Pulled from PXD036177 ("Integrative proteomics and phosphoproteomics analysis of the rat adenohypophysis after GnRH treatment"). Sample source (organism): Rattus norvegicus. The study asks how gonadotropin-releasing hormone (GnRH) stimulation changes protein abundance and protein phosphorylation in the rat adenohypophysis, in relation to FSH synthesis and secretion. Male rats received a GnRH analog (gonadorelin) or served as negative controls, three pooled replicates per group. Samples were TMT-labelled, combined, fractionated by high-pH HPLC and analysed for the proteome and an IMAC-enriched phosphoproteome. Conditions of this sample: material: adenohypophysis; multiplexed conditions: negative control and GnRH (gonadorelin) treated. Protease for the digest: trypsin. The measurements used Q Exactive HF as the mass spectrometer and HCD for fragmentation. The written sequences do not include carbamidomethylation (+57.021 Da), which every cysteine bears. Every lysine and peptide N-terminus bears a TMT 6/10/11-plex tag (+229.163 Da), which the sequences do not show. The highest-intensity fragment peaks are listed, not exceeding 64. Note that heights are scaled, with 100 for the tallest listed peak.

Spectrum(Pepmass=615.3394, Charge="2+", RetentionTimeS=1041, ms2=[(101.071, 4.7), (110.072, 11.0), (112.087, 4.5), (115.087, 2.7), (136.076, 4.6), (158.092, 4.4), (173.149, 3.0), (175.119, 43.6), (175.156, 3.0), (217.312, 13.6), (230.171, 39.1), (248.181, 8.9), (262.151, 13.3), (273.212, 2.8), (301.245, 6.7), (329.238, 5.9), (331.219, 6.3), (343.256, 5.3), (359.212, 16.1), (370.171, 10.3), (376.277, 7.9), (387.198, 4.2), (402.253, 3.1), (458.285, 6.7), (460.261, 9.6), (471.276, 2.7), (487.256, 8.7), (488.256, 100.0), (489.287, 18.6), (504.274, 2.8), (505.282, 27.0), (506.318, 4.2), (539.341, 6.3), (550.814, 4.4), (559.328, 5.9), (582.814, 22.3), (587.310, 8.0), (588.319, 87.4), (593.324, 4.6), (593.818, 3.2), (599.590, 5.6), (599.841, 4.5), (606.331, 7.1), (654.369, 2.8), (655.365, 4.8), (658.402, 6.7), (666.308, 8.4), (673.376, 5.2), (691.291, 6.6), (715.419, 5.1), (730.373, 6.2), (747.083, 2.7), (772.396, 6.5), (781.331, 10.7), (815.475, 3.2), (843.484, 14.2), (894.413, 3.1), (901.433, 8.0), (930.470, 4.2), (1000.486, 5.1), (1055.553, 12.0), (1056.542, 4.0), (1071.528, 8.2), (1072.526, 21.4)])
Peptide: VETVGQPDR - 99%
Mods: only the fixed ones; Molecular formula: C49[13C]4H89N14[15N]O18; Intensity explained: 27%; Bonds covered: 7 of 8; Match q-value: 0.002; Species: Rattus norvegicus; Order not shown by the fragments: P7-D8
Peak identities:
175.119	y1
230.171	cleaved tag
843.484	b6
1055.553	b8
370.171	y3-NH3
901.433	y8
606.331	p-H2O 2+
658.402	b4
301.245	a1
458.285	b2
772.396	y7
559.328	b3
329.238	b1
715.419	b5
101.071	immonium Q
112.087	immonium R-NH3
158.092	y1-NH3
387.198	y3